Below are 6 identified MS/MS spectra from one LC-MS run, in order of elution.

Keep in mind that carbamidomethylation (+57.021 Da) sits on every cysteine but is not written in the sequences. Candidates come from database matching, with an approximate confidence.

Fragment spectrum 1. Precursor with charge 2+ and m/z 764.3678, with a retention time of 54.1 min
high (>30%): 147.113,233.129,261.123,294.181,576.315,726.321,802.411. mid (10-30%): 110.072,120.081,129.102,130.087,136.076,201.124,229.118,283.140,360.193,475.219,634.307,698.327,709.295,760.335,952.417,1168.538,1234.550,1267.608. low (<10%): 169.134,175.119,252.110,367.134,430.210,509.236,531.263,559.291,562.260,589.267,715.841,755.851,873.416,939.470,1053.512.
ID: PYVDNHPEPGQFK
Confidence: 99%
Cleavages seen: 9 of 12
Protein match: NADH dehydrogenase [ubiquinone] iron-sulfur protein 5 (nduf-5, Q9N3D9)
Measured neutral mass: 1526.721 Da
Annotated peaks:
  147.113 y1
  294.181 y2
  576.315 y5
  802.411 y7
  939.470 y8
  1053.512 y9
  1168.538 y10
  1267.608 y11
  634.307 y11(2+)
  715.841 y12(2+)
  261.123 b2
  360.193 b3
  475.219 b4
  589.267 b5
  726.321 b6
  952.417 b8
  1234.550 b11
  129.102 y1-H2O
  130.087 y1-NH3
  559.291 y5-NH3
  709.295 b6-NH3
  233.129 a2
  698.327 a6
  755.851 p-NH3(2+)
  252.110 NH internal
  283.140 PGQ internal
  367.134 DNH internal
  430.210 PGQF internal
  509.236 PEPGQ internal
  110.072 H immonium
  120.081 F immonium
  136.076 Y immonium

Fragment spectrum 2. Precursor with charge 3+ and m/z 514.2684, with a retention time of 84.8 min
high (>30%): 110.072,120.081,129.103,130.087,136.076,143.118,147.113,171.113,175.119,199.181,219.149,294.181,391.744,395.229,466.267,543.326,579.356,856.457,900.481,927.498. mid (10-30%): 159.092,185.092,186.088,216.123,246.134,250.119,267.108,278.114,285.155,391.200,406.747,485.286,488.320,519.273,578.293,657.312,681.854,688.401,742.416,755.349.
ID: ILM(+15.99)EHPDAESLIR picked at isotope +1
Confidence: 99%
Cleavages seen: 6 of 12
Protein match: Neuroblastoma-amplified sequence (smgl-1, P90841)
Measured neutral mass: 1539.783 Da (M+1 peak)
Annotated peaks:
  175.119 y1
  488.320 y4
  688.401 y6
  900.481 y8
  519.273 y9(2+)
  657.312 y11(2+)
  199.181 a2
  110.072 H immonium

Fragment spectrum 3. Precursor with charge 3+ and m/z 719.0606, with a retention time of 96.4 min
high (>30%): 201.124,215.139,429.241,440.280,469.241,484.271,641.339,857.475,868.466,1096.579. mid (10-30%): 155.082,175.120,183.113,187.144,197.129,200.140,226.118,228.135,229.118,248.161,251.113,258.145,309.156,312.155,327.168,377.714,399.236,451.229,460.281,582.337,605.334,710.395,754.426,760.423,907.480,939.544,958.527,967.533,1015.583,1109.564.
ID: RIEQNLNVEVTPGATAAIEK picked at isotope +2
Confidence: 99%
Cleavages seen: 10 of 19
Protein match: Cysteine and histidine-rich domain-containing protein 1 (chp-1, G5EEI8)
Measured neutral mass: 2154.160 Da (M+2 peak)
Annotated peaks:
  460.281 y4
  760.423 y8
  857.475 y9
  429.241 y9(2+)
  958.527 y10
  399.236 b3
  641.339 b5
  754.426 b6
  377.714 b6(2+)
  868.466 b7
  967.533 b8
  484.271 b8(2+)
  1096.579 b9
  258.145 y2-H2O
  939.544 a8
  155.082 PG internal
  183.113 VT-H2O internal
  200.140 NL-CO internal
  201.124 VT internal
  226.118 PGA internal
  228.135 NL internal
  229.118 VE internal
  327.168 TPGA internal
  469.241 PGATAA internal

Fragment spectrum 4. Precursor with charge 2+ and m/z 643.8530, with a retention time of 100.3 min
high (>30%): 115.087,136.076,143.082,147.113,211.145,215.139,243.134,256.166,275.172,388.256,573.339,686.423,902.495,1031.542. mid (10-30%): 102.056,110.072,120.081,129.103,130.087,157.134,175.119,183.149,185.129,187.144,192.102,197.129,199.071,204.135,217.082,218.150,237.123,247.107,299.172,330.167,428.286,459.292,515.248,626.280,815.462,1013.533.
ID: AALESELNAIGAK
Confidence: 99%
Cleavages seen: 11 of 12
Protein match: Cytochrome b-c1 complex subunit 1, mitochondrial (ucr-1, P98080)
Measured neutral mass: 1285.691 Da
Annotated peaks:
  147.113 y1
  218.150 y2
  275.172 y3
  388.256 y4
  459.292 y5
  573.339 y6
  686.423 y7
  815.462 y8
  902.495 y9
  1031.542 y10
  143.082 b2
  256.166 b3
  129.103 y1-H2O
  130.087 y1-NH3
  1013.533 y10-H2O
  115.087 a2
  157.134 AL-CO internal
  185.129 AL internal
  199.071 ES-H2O internal
  215.139 LE-CO internal
  217.082 ES internal
  243.134 LE internal
  299.172 LNA internal
  330.167 LES internal
  102.056 E immonium

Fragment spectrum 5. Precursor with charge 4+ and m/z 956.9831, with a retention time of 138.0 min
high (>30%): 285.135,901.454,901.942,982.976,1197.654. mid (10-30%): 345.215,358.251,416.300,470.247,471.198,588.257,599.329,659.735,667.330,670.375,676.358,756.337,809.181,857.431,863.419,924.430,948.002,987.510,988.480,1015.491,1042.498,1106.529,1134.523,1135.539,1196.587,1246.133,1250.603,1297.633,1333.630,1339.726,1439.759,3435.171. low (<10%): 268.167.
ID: HFADDAVLVEVHPSVGGAYFSSVNQPLQDQAEIRK picked at isotope +1
Confidence: 90%
Cleavages seen: 11 of 34
Protein match: Mitochondrial Ribosomal Protein, Large (mrpl-39, Q4W5T0)
Measured neutral mass: 3823.903 Da (M+1 peak)
Annotated peaks:
  416.300 y3
  987.510 y8
  1197.654 y10
  599.329 y10(2+)
  1439.759 y12
  1246.133 y23(2+)
  285.135 b2
  471.198 b4
  756.337 b7
  1196.587 b11
  1333.630 b12
  667.330 b12(2+)
  901.454 b18(2+)
  982.976 b19(2+)
  1134.523 b22-H2O(2+)

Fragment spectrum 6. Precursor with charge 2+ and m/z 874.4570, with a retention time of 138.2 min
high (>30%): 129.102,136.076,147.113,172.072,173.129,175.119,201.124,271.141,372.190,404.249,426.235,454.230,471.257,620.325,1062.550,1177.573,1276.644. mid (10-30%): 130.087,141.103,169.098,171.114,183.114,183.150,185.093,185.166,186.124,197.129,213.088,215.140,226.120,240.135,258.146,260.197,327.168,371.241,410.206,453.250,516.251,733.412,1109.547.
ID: SIGNVVDPTMLTDGSLK picked at isotope +1
Confidence: 99%
Cleavages seen: 11 of 16
Measured neutral mass: 1746.899 Da (M+1 peak)
Annotated peaks:
  147.113 y1
  260.197 y2
  404.249 y4
  620.325 y6
  733.412 y7
  1062.550 y10
  1177.573 y11
  1276.644 y12
  201.124 b2
  258.146 b3
  372.190 b4
  471.257 b5
  129.102 y1-H2O
  130.087 y1-NH3
  183.114 b2-H2O
  240.135 b3-H2O
  453.250 b5-H2O
  454.230 b5-NH3
  173.129 a2
  171.114 IG internal
  172.072 GN internal
  185.093 DP-CO internal
  197.129 LT-H2O internal
  213.088 DP internal
  215.140 LT internal
  271.141 GNV internal

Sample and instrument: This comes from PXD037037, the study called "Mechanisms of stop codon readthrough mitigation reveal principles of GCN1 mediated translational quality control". Organisms in this study: Caenorhabditis elegans and Homo sapiens. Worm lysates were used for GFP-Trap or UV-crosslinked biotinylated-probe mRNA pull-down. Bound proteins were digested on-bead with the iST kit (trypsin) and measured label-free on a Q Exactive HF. The proteins underwent trypsin digestion. Mass spectrometer: Q Exactive HF. Fragmentation method: HCD.